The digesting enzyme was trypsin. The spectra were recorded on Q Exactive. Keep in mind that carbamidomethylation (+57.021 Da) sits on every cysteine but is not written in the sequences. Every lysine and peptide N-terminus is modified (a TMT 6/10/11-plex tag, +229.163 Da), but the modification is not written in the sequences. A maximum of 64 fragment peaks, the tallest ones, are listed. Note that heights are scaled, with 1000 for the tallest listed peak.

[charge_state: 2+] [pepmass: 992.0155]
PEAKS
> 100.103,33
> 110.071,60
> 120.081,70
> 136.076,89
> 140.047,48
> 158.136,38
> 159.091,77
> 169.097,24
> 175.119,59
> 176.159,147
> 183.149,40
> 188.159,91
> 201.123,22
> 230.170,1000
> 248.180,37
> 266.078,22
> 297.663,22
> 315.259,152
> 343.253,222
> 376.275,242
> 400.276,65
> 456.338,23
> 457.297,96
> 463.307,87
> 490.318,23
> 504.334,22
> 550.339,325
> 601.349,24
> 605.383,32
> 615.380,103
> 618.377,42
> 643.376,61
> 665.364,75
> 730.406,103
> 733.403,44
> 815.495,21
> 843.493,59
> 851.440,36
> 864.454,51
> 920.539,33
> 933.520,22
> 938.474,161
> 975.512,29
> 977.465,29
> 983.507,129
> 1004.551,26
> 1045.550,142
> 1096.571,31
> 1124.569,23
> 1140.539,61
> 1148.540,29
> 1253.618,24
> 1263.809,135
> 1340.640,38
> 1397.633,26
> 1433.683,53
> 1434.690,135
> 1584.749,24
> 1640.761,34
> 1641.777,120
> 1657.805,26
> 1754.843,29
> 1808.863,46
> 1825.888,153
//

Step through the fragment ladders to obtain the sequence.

With a charge of 2+, the precursor at m/z 992.0155 amounts to 1982.016 Da as a neutral molecule.

y-ion ladder, read starting at the C-terminus, from H2O plus a proton (19.018):
y1 376.275: +357.257 = K(+229.16)
y2 463.307: +87.032 = S
y3 550.339: +87.032 = S
y4 665.364: +115.025 = D
y5 851.440: +186.076 = W
y6 938.474: +87.034 = S
y8 1140.539: +202.065 = tentatively A + M, or D + S, order unknown
y9 1253.618: +113.079 = L/I
y10 1340.640: +87.022 = S
y(n) 1640.761: +300.121 = tentatively H + Y, or N + W, order unknown
Step from the final y ion to the whole peptide (MH+): 342.26 = L/I with the terminal +229.16

b ladder, starting at 1.007 for a proton, read from the N-terminus:
b1 343.253: +342.246 = L/I with the terminal +229.16
b2 400.276: +57.023 = G
b3 457.297: +57.021 = G
b4 643.376: +186.079 = W
b5 730.406: +87.030 = S
b6 843.493: +113.087 = L/I
b8 1045.550: +202.057 = tentatively D + S, order unknown
b(n) 1433.683: +388.133 = a gap of unknown composition
Step from the final b ion to the whole peptide (MH+ - H2O): 531.33 = a gap of unknown composition

These steps get as far as LGGWSL<gap 202.057>SWDSSK, leaving the gaps open. L = Leu or Ile.

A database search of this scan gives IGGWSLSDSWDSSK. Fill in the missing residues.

SD weighs 202.059, for the gap of 202.057.
The whole peptide comes to 1982.015 Da, against 1982.016 measured.

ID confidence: 99%
Peak annotations: y1 at 376.275, y2 at 463.307, y3 at 550.339, y4 at 665.364, y5 at 851.440, y6 at 938.474, y8 at 1140.539, y9 at 1253.618, y10 at 1340.640, y13 at 1640.761, b1 at 343.253, b2 at 400.276, b3 at 457.297, b4 at 643.376, b5 at 730.406, b6 at 843.493, b8 at 1045.550, b11 at 1433.683, a1 at 315.259, a4 at 615.380, a6 at 815.495, p-NH3++ at 983.507, internal SL at 201.123, imm W at 159.091, intact tag at 230.170